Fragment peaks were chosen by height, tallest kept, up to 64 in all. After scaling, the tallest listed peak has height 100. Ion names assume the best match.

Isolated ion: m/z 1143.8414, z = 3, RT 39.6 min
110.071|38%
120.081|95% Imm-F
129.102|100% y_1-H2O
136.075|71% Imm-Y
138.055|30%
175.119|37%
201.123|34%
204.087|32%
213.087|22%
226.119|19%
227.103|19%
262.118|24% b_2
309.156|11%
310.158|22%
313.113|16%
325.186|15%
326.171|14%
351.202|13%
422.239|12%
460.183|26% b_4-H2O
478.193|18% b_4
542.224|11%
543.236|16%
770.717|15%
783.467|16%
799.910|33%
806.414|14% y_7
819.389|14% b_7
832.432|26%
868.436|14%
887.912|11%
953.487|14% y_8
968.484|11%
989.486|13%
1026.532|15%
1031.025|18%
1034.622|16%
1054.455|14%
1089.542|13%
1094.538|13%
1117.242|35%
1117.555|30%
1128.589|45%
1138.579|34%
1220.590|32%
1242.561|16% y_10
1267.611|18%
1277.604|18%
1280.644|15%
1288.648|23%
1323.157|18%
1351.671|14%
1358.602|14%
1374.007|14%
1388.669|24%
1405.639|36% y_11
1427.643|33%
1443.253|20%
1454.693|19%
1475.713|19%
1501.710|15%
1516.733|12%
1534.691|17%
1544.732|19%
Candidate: FNDTVIEEFDLNDETLEYEC[Carbamidomethyl]FGGEYRPK - 90%
Mass error: -0.2 ppm
Cleavages seen: 7 of 27
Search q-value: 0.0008
Source protein: Ubiquitin carboxyl-terminal hydrolase 24 (USP24, Q9UPU5)
Species: Homo sapiens
Precursor neutral mass: 3428.502 Da
Order taken from the database: F1-N2, D3-T4, V5-E7, E8-E17, E19-C20, G22-K28

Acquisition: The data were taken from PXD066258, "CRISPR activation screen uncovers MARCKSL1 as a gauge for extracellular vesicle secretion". Sample species: Homo sapiens. The study asks how cells balance plasma membrane budding and late endosome fusion in extracellular vesicle release, following up a CRISPRa screen that identified MARCKSL1 as a regulator of CD63 surface display. These runs are gel bands from TurboID proximity biotinylation pull-downs used to find MARCKSL1 interaction partners in human cells. The protein sample was treated with trypsin for digestion. Peptide fragmentation: HCD.